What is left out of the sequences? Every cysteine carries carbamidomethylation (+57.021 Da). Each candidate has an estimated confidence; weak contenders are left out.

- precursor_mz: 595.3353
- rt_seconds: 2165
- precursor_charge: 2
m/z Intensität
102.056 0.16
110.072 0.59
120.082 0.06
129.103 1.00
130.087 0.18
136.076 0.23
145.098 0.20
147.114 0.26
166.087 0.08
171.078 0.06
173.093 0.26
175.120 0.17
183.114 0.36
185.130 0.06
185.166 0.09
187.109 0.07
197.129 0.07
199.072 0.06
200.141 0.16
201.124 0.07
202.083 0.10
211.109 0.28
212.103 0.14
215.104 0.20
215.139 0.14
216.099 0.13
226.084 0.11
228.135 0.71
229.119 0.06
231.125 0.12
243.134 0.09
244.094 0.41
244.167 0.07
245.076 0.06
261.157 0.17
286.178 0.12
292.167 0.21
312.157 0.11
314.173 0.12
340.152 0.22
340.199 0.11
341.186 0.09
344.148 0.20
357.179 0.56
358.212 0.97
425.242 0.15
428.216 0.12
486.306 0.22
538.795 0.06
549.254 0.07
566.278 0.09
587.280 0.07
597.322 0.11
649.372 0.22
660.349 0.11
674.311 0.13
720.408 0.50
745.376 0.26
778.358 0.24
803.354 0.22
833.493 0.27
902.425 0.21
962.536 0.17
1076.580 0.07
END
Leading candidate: LNELAYKPNK (high, 99%)
Error: +4.8 ppm; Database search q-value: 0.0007; Source protein: Cytochrome c oxidase subunit (COX13, Q5ALV9); Observed mass: 1188.656 Da; Termini: one end was not made by the enzyme; Order taken from the database: none
Identified fragments: 147.11 = y1, 261.16 = y2, 358.21 = y3, 486.31 = y4, 649.37 = y5, 720.41 = y6, 833.49 = y7, 962.54 = y8, 1076.58 = y9, 538.80 = y9 2+, 228.14 = b2, 357.18 = b3, 129.10 = y1-H2O, 130.09 = y1-NH3, 340.20 = y3-H2O, 341.19 = y3-NH3, 211.11 = b2-NH3, 340.15 = b3-NH3, 200.14 = a2, 185.13 = int(LA), 212.10 = int(PN), 215.14 = int(EL-CO), 216.10 = int(NE-CO), 226.08 = int(NE-H2O), 243.13 = int(EL), 244.09 = int(NE), 292.17 = int(YK), 314.17 = int(ELA), 428.22 = int(NELA), 102.06 = imm(E), 136.08 = imm(Y)

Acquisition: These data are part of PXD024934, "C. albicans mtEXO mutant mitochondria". This one is from Candida albicans. Sample conditions: material: isolated mitochondria; extract: FASP trypsin digest. The protein sample was treated with trypsin for digestion. Acquisition details: instrument LTQ Orbitrap Elite, fragmentation HCD.